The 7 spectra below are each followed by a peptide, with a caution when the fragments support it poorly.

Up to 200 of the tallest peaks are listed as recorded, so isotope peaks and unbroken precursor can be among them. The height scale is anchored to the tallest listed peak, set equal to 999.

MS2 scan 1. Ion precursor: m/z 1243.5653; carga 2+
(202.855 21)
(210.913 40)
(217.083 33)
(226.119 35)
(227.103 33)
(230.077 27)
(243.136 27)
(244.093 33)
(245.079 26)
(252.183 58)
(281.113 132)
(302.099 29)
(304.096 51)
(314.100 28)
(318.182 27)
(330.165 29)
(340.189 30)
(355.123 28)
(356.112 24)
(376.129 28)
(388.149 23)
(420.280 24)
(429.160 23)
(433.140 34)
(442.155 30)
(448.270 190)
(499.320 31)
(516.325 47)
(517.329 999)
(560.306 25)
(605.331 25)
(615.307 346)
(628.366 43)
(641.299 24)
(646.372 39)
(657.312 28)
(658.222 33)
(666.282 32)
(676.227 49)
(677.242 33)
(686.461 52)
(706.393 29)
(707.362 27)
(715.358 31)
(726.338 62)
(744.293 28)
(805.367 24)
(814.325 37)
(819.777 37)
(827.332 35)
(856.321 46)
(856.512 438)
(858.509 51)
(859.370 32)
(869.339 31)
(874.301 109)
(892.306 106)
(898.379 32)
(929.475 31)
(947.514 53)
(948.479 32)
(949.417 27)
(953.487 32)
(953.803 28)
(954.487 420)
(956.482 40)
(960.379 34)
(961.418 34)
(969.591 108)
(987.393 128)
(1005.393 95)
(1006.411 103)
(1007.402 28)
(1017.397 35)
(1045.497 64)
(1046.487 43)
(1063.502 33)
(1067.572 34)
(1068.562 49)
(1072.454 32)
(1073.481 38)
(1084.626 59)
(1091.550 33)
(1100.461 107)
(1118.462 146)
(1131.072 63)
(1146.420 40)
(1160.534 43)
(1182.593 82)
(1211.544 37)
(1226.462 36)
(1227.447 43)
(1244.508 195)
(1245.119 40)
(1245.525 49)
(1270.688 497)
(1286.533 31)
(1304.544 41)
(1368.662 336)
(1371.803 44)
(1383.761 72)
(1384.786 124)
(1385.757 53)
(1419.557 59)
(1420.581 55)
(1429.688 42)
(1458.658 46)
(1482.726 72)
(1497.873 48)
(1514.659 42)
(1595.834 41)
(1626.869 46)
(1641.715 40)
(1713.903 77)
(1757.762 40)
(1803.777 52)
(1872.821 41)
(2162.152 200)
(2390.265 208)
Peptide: MGDEGGESELLGEDLPLEPS(+79.97)VTK(+4.03) - probable; MGDEGGESELLGEDLPLEPSVT(+79.97)K(+4.03) - unlikely
Localization is not certain.
Modifications: phosphorylation on S20 and a SILAC label on K23; Chemical formula: C101H161[2H]4N24O44PS; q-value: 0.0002; Protein: C-Jun-amino-terminal kinase-interacting protein 4 (SPAG9, O60271); Species: Homo sapiens
Peak identities (best match):
252.183  y2
615.307  y5
954.487  y8
1067.572  y9
1182.593  y10
1368.662  y12
304.096  b3
433.140  b4
676.227  b7
892.306  b9
1005.393  b10
1118.462  b11
1304.544  b13
1419.557  b14
420.280  y4-H3PO4
517.329  y5-H3PO4
646.372  y6-H3PO4
726.338  y6-H2O
856.512  y8-H3PO4
969.591  y9-H3PO4
1084.626  y10-H3PO4
1270.688  y12-H3PO4
1383.761  y13-H3PO4
658.222  b7-H2O
874.301  b9-H2O
987.393  b10-H2O
1100.461  b11-H2O
1286.533  b13-H2O
1514.659  b15-H2O
217.083  int(ES)
227.103  int(EP)
243.136  int(EL)
244.093  int(EGG)
245.079  int(DE)
302.099  int(GDE)
330.165  int(SEL)
340.189  int(PLE)

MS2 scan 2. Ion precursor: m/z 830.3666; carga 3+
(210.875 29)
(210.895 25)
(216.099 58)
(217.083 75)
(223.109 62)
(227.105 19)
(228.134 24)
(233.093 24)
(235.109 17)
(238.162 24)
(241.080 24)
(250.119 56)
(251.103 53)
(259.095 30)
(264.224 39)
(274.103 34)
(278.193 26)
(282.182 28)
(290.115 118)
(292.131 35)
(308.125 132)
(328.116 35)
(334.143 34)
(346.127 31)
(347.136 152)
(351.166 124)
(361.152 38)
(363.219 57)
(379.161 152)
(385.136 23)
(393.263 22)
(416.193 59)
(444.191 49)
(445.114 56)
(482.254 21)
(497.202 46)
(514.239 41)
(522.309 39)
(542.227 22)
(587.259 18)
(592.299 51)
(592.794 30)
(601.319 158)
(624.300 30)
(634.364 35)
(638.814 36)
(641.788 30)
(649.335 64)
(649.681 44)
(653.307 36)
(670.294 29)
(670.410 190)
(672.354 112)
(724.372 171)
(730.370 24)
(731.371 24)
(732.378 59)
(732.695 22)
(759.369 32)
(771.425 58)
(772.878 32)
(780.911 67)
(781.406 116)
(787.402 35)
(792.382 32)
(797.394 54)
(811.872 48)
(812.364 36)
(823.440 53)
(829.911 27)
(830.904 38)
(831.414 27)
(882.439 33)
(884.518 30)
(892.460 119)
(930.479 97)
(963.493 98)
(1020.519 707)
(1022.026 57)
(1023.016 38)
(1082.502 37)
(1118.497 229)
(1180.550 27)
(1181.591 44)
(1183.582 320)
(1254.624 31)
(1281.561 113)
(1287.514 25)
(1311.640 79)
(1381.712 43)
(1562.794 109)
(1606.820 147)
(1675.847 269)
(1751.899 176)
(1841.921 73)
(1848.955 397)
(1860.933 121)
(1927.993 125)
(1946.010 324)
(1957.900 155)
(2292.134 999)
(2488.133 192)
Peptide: GESEEPSS(+79.97)PQSLC(+57.02)HLVAPGHER(+6.02) - likely; GESEEPS(+79.97)SPQSLC(+57.02)HLVAPGHER(+6.02) - unlikely
Localization is not certain.
Protein: Nesprin-2 (SYNE2, Q8WXH0); Species: Homo sapiens
Peak identities (best match):
601.319  y5
672.354  y6
771.425  y7
884.518  y8
1181.591  y10
1381.712  y12
1606.820  y14
1957.900  y17
274.103  b3
1675.847  y15-H3PO4
930.479  y17-H3PO4^2
385.136  b4-H2O

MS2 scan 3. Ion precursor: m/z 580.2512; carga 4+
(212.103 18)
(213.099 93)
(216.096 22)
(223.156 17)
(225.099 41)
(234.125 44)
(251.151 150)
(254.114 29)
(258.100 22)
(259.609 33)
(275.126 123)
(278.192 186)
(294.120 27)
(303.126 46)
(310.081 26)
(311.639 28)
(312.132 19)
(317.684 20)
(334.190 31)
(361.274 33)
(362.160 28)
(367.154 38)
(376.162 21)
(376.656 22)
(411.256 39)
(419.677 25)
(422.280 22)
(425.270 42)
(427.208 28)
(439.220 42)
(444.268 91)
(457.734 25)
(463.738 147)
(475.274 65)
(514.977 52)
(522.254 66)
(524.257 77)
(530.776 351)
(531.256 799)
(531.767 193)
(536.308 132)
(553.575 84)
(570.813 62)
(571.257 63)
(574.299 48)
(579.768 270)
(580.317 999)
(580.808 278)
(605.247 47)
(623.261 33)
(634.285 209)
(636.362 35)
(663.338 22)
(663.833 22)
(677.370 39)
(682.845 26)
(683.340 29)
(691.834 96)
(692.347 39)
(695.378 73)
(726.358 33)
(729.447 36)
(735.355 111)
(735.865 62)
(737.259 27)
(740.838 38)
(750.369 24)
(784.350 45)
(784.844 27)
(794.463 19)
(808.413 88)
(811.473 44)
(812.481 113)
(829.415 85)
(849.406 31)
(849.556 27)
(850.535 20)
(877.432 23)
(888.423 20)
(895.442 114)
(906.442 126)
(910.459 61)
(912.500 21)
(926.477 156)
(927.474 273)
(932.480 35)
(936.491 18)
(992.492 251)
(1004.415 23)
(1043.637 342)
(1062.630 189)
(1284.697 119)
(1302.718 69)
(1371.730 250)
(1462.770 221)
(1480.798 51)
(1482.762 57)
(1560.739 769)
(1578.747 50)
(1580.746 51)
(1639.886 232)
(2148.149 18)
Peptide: HHSSSSQSGSSIQR(+6.02)HS(+79.97)PS(+79.97)PR(+6.02) - possible; HHSSSSQSGSS(+79.97)IQR(+6.02)HSPS(+79.97)PR(+6.02) - unlikely; HHSSSSQSGS(+79.97)SIQR(+6.02)HSPS(+79.97)PR(+6.02) - unlikely
Localization is not certain.
Protein: Zinc finger CCCH domain-containing protein 13 (ZC3H13, Q5T200); Species: Homo sapiens
Peak identities (best match):
278.192  y2
740.838  y12^2
784.350  y13^2
275.126  b2
362.160  b3
225.099  b4^2
623.261  b6
312.132  b6^2
376.162  b7^2
419.677  b8^2
444.268  y4-H3PO4
910.459  y7-H3PO4
663.338  y11-H3PO4^2
691.834  y12-H3PO4^2
735.355  y13-H3PO4^2
216.096  b4-H2O^2
259.609  b5-H2O^2
605.247  b6-H2O
303.126  b6-H2O^2
367.154  b7-H2O^2
888.423  b17-H3PO4^2

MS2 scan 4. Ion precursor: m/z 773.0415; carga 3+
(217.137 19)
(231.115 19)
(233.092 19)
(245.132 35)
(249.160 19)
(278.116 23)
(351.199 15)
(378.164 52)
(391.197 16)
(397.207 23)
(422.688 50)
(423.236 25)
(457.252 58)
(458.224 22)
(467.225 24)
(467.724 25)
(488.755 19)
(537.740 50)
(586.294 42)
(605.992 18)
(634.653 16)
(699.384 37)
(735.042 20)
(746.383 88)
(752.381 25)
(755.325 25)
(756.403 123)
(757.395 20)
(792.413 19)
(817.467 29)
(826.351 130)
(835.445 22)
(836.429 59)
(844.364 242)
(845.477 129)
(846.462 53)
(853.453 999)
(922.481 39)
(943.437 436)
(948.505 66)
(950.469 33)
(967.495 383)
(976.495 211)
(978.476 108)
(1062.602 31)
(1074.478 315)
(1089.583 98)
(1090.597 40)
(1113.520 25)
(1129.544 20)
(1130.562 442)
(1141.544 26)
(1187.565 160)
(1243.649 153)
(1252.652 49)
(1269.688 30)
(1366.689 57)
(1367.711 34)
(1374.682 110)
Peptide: S(+79.97)R(+6.02)ENLSAVMLYNPGLEFER(+6.02) - likely; SR(+6.02)ENLS(+79.97)AVMLYNPGLEFER(+6.02) - unlikely
Localization is not certain.
Protein: Kinesin-like protein KIF16B (KIF16B, Q96L93); Species: Homo sapiens
Peak identities (best match):
457.252  y3
586.294  y4
699.384  y5
756.403  y6
853.453  y7
967.495  y8
1130.562  y9
1243.649  y10
1374.682  y11
844.364  b7
422.688  b7^2
943.437  b8
1074.478  b9
537.740  b9^2
1187.565  b10
835.445  y7-H2O
836.429  y7-NH3
950.469  y8-NH3
1113.520  y9-NH3
755.325  b6-H2O
378.164  b6-H2O^2
746.383  b7-H3PO4
826.351  b7-H2O
423.236  b8-H3PO4^2
976.495  b9-H3PO4
488.755  b9-H3PO4^2
1089.583  b10-H3PO4
1252.652  b11-H3PO4
1366.689  b12-H3PO4
217.137  int(ML-CO)
245.132  int(ML)
278.116  int(YN)
391.197  int(LYN)
397.207  int(PGLE)

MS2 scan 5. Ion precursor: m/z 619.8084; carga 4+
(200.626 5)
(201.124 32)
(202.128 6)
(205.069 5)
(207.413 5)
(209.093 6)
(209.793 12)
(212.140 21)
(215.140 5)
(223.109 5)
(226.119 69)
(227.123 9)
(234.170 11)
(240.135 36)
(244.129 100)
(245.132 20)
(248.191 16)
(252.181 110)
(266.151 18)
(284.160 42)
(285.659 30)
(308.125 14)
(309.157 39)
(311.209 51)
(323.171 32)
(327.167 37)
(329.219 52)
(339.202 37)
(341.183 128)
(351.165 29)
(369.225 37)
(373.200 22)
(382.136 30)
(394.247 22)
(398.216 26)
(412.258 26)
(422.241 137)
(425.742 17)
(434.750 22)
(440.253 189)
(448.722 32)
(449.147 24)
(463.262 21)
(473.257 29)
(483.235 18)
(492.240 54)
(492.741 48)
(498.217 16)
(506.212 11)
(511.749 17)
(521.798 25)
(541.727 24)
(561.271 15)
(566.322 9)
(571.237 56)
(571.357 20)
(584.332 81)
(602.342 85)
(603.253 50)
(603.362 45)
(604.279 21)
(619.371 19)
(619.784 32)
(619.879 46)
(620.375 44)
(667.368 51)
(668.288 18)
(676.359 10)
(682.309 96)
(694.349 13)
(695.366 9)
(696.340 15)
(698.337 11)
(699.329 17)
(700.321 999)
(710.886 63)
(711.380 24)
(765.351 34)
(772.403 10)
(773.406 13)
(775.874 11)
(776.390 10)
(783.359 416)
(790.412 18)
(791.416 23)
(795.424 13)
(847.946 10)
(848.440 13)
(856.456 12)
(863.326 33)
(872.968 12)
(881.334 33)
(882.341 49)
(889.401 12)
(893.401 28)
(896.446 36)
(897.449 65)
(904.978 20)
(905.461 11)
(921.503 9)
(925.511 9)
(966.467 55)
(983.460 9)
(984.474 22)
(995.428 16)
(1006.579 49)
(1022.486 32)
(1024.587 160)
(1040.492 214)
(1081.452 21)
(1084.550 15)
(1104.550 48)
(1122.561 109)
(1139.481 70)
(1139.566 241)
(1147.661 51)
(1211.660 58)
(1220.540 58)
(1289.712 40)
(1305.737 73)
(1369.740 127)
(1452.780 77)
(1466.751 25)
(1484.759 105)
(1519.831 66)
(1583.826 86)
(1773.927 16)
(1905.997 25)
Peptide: SR(+6.02)S(+79.97)PGPPQVDGTPTM(+15.99)SLER(+6.02)PPR(+6.02) - likely; S(+79.97)R(+6.02)SPGPPQVDGTPTM(+15.99)SLER(+6.02)PPR(+6.02) - unlikely
Localization is not certain.
Protein: Phosphoinositide 3-kinase adapter protein 1 (PIK3AP1, Q6ZUJ8); Species: Homo sapiens
Peak identities (best match):
1211.660  y10
1369.740  y12
1484.759  y13
1583.826  y14
856.456  y15^2
904.978  y16^2
1905.997  y17
571.237  b5
668.288  b6
765.351  b7
893.401  b8
1147.661  y10-CH4SO
1305.737  y12-CH4SO
676.359  y12-H2O^2
1466.751  y13-H2O
1519.831  y14-CH4SO
847.946  y15-NH3^2
896.446  y16-NH3^2
473.257  b5-H3PO4
285.659  b6-H3PO4^2
667.368  b7-H3PO4
795.424  b8-H3PO4
398.216  b8-H3PO4^2
1139.566  b21-H2O^2

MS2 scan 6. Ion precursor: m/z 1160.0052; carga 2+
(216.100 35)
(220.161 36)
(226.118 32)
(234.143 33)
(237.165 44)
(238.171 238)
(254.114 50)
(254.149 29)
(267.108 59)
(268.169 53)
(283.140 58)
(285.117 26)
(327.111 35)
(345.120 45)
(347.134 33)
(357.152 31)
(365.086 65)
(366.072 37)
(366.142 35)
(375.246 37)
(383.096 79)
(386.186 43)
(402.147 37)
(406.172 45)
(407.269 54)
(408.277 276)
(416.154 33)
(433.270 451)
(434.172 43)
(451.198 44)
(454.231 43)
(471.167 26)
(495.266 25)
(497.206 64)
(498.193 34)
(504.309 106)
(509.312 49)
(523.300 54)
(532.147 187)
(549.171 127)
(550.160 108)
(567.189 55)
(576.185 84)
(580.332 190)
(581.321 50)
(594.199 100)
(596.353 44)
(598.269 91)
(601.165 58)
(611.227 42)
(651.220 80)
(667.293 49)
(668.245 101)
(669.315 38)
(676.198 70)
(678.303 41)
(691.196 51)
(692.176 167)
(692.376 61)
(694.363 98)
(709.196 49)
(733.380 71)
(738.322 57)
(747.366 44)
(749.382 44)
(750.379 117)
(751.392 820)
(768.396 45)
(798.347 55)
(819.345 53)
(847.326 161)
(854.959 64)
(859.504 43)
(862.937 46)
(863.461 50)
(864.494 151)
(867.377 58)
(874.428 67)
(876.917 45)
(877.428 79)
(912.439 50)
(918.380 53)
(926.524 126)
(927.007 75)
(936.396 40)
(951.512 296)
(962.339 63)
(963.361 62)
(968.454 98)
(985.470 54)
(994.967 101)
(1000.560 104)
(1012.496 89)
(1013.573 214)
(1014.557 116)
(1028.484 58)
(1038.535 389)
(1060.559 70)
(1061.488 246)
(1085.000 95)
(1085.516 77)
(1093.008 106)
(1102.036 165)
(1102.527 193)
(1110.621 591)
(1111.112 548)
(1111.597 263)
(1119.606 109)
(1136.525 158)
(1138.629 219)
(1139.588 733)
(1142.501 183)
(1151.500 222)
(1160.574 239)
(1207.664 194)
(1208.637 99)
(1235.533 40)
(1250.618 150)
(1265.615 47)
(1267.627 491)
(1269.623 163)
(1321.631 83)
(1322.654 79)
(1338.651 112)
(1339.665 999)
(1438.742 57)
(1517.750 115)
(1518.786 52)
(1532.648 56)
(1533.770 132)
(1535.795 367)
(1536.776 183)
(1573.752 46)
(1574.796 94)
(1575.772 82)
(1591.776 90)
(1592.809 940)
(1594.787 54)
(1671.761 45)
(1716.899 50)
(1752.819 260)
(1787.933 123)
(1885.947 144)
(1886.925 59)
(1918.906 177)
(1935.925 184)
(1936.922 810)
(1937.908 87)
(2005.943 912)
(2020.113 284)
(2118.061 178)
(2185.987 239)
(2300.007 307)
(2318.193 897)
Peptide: QSS(+79.97)PSC(+57.02)GPVAETSSIGNGDGISK(+4.03) - likely; QS(+79.97)SPSC(+57.02)GPVAETSSIGNGDGISK(+4.03) - unlikely
Localization is not certain.
Protein: Mitogen-activated protein kinase kinase kinase kinase 5 (MAP4K5, Q9Y4K4); Species: Homo sapiens
Peak identities (best match):
238.171  y2
408.277  y4
523.300  y5
580.332  y6
694.363  y7
751.392  y8
951.512  y10
1038.535  y11
1139.588  y12
1339.665  y14
1438.742  y15
1535.795  y16
768.396  y16^2
1592.809  y17
1752.819  y18
876.917  y18^2
1936.922  y20
216.100  b2
383.096  b3
567.189  b5
220.161  y2-H2O
733.380  y8-H2O
1250.618  y13-H2O
1321.631  y14-H2O
1322.654  y14-NH3
1517.750  y16-H2O
1518.786  y16-NH3
1574.796  y17-H2O
1575.772  y17-NH3
1918.906  y20-H2O
2005.943  y21-H3PO4
285.117  b3-H3PO4
365.086  b3-H2O
366.072  b3-NH3
549.171  b5-H2O
550.160  b5-NH3
709.196  b6-H2O
962.339  b9-H2O
1151.500  prec-NH3^2
254.149  int(GPV)
268.169  int(PVA)
402.147  int(PSC(+57.02)G)
598.269  int(PSC(+57.02)GPV)

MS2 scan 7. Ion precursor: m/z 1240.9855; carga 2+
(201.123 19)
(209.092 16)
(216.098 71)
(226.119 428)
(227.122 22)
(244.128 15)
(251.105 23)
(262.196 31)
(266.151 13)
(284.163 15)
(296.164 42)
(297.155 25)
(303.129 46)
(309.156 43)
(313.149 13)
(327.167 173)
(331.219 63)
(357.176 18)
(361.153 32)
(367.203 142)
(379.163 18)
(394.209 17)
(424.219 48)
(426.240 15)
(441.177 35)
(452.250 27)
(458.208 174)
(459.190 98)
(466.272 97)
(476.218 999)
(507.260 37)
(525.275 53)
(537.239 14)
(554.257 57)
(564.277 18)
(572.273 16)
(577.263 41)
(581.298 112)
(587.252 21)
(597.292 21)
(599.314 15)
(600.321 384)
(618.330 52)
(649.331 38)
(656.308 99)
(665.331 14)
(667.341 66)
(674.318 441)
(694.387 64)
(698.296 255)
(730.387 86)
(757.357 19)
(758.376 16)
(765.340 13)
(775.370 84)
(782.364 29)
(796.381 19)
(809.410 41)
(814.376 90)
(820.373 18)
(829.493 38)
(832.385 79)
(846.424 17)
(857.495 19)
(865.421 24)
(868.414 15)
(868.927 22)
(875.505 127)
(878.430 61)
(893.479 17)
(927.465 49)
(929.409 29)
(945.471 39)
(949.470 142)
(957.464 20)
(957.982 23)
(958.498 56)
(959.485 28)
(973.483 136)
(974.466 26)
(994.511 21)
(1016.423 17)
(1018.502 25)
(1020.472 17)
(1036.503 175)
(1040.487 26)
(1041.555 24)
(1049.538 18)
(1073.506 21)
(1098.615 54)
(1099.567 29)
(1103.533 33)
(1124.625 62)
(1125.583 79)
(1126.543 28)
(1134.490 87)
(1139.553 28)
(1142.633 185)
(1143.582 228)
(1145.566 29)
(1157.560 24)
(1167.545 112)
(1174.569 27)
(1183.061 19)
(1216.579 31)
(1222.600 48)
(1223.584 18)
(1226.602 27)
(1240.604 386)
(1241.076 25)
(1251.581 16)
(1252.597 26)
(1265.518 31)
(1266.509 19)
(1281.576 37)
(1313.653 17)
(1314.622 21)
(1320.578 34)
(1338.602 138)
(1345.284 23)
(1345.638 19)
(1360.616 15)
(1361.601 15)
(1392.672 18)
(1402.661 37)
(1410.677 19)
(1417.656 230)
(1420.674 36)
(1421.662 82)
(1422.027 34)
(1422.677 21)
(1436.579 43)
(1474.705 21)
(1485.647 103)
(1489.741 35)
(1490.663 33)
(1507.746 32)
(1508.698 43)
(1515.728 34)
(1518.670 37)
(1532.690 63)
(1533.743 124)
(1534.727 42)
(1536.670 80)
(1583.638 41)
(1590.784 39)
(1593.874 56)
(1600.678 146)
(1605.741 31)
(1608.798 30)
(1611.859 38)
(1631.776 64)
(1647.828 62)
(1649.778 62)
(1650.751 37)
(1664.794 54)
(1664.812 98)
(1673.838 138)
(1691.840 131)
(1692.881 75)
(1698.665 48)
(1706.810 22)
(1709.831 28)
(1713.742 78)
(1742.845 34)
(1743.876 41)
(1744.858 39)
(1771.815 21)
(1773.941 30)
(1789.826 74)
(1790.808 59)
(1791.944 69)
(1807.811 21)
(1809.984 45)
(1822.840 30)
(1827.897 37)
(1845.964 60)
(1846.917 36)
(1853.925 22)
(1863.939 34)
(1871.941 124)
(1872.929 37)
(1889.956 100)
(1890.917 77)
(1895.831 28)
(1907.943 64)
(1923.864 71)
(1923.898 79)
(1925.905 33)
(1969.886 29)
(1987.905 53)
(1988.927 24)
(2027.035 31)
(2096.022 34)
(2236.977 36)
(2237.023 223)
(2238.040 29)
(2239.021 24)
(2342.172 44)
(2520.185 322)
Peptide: SQSS(+79.97)SLLDM(+15.99)GNMSAS(+79.97)DLDVADR(+6.02) - possible; SQSSS(+79.97)LLDM(+15.99)GNMSAS(+79.97)DLDVADR(+6.02) - unlikely
Localization is not certain.
Protein: Exocyst complex component 1 (EXOC1, Q9NV70); Species: Homo sapiens
Peak identities (best match):
296.164  y2
367.203  y3
466.272  y4
581.298  y5
694.387  y6
809.410  y7
1134.490  y10
1265.518  y11
1436.579  y13
1583.638  y14
1698.665  y15
216.098  b2
303.129  b3
564.277  y5-NH3
878.430  y8-H3PO4
949.470  y9-H3PO4
1036.503  y10-H3PO4
1167.545  y11-H3PO4
1281.576  y12-H3PO4
1338.602  y13-H3PO4
1485.647  y14-H3PO4
1600.678  y15-H3PO4
1713.742  y16-H3PO4
459.190  b5-H3PO4
572.273  b6-H3PO4

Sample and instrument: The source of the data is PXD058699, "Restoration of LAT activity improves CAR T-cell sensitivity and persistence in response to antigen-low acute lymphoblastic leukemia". The sample material stems from Homo sapiens. Digestion: trypsin. Acquisition instrument: Q Exactive HF-X. Multiply charged fragments may be listed at their singly charged m/z, since the data were charge-deconvoluted.